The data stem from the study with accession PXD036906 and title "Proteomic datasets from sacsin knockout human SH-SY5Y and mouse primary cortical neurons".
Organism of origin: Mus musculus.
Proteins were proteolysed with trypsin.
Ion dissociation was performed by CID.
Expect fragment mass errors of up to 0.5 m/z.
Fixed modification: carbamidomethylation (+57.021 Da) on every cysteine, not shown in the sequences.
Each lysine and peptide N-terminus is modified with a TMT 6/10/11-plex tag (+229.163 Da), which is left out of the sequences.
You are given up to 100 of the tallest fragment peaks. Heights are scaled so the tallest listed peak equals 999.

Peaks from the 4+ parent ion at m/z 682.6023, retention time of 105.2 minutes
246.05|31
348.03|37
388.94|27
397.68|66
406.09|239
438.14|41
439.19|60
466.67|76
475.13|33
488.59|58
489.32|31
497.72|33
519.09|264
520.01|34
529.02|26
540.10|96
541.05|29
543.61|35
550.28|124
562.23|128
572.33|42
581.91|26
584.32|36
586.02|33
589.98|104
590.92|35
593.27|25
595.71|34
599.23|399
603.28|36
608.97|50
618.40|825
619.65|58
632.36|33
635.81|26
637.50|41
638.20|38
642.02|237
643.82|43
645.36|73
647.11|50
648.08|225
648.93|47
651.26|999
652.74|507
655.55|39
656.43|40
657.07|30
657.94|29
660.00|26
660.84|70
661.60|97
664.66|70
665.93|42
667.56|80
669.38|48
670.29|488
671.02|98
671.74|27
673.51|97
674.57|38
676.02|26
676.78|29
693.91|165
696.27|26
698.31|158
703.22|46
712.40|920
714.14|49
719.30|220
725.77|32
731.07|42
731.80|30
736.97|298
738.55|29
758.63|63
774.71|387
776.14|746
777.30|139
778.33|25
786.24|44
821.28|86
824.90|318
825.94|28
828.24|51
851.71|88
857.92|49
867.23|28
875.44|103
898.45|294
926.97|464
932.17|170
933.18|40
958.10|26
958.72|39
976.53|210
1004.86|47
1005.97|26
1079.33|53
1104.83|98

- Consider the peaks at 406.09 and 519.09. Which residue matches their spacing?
  That is a gap of 113.00, so it matches leucine or isoleucine (L/I) (residue mass 113.08).

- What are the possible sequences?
  TNHLVTVEGGWPQFGVGAEICAR [0.99]

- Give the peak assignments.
  712.40 b11^2 | 776.14 y7 | 652.74 y12^2 | 926.97 b15^2 | 774.71 y14^2 | 824.90 b13^2 | 898.45 b14^2 | 519.09 y4 | 406.09 y3 | 648.08 y5 | 719.30 y6 | 976.53 b16^2 | 932.17 y9 | 562.23 b8^2 | 875.44 y8 | 1104.83 b19^2 | 540.10 y10^2 | 1079.33 y10 | 648.93 y5 isotope | 933.18 y9 isotope | 520.01 y4 isotope | 246.05 y2